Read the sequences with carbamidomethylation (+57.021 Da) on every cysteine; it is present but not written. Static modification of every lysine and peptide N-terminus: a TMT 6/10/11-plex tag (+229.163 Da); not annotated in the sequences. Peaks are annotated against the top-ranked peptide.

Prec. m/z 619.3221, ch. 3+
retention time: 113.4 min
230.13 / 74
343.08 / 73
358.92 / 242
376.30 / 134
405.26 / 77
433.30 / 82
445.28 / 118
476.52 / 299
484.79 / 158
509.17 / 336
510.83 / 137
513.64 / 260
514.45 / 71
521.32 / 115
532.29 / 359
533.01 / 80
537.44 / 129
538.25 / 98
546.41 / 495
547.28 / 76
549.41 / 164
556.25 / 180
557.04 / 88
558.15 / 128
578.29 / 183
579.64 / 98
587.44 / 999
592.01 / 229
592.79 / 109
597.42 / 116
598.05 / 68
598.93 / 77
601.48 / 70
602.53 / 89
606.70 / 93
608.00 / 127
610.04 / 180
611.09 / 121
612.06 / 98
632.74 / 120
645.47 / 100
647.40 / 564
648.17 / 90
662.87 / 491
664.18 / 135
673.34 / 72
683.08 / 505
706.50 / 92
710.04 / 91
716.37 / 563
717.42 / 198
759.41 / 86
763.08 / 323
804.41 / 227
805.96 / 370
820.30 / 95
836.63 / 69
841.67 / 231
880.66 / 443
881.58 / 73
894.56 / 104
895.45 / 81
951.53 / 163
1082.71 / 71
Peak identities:
445.28  y4
532.29  y5 +S
645.47  y6 +I
759.41  y7 +N
664.18  b4
513.64  b8++
549.41  b9++ +A
606.70  b10++ +N
662.87  b11++ +I
706.50  b12++ +S
805.96  b14++ +QA
841.67  b15++ +A
Putative IDs:
  GFTESFGAANISQAAR | high, 90%
Bond coverage: 8 of 15
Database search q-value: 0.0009
Protein: General transcription factor 3C polypeptide 1 (GTF3C1, Q12789)
Location: 1958-1973
Taxon: Homo sapiens
Measured neutral mass: 1854.944 Da

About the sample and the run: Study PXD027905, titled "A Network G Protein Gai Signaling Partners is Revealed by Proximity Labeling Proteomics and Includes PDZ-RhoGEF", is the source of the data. The specimen is from Homo sapiens. Protease for the digest: trypsin. Fragment spectra were generated by CID and measured on Orbitrap Fusion. The fragment scans are low resolution (about ±0.5 m/z).